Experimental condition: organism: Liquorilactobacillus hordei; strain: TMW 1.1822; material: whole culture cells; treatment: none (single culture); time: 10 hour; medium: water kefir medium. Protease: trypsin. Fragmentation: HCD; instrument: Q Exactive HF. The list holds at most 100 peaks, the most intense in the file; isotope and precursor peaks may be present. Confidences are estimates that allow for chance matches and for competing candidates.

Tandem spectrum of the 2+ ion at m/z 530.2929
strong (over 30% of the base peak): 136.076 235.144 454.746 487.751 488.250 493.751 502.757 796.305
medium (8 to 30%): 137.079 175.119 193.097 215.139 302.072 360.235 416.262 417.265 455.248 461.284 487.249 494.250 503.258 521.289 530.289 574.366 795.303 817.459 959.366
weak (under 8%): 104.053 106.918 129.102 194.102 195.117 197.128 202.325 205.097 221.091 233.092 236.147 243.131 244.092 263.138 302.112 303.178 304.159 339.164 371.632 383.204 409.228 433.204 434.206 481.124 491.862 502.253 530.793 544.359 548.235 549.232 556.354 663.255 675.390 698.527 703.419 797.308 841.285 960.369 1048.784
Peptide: ELNELTGKR 99%
Mods: none
Molecular formula: C44H78N14O16
Monoisotopic mass: 1058.5720 Da
Share of listed intensity explained: 18%
Bond coverage: 6 of 8
Source protein: Small ribosomal subunit protein uS3 (rpsC, A0A3Q8CXY8)
Protein positions: 89-97
Protein's organism: Liquorilactobacillus hordei
Residues the ladder does not order: E1-L2, G7-K8
Matched peaks: y1 at 175.119, y3 at 360.235, y4 at 461.284, y5 at 574.366, y6 at 703.419, y7 at 817.459, y7++ at 409.228, b2 at 243.131, y5-H2O at 556.354, b3-H2O at 339.164, a2 at 215.139, parent-H2O++ at 521.289, parent++ at 530.289, parent++ iso1 at 530.793